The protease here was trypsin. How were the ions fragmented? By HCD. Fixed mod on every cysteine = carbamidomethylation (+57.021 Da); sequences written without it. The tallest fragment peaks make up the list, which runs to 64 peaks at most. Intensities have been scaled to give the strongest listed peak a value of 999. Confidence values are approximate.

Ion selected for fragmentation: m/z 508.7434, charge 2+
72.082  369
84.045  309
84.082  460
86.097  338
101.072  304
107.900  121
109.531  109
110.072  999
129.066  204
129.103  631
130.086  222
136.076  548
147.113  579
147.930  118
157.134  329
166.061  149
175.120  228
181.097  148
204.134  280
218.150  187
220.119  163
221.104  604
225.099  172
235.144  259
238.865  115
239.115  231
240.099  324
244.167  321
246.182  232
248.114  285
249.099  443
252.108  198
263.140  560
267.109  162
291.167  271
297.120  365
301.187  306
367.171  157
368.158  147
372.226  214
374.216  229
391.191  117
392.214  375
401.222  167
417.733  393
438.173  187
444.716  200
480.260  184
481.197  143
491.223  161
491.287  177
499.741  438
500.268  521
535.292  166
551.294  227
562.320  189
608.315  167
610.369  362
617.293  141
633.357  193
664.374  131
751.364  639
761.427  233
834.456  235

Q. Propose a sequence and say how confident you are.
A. QHSEYAGPK (0.99)

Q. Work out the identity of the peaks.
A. y1 147.113, y2 244.167, y3 301.187, y4 372.226, y5 535.292, y7 751.364, y8(2+) 444.716, y1-18 129.103, y1-17 130.086, b2-18 248.114, b2-17 249.099, a1 101.072, prec-18(2+) 499.741, immonium E-18 84.045, immonium K-17 84.082, immonium H 110.072, immonium Y 136.076

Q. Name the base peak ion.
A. Peak m/z 110.072 -> immonium H: the immonium ion of histidine.

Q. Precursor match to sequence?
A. Theory gives m/z 508.7434; the error is then -0.1 ppm.

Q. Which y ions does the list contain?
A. y1, y2, y3, y4, y5, y7 and y8.

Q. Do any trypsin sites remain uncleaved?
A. Count: 0.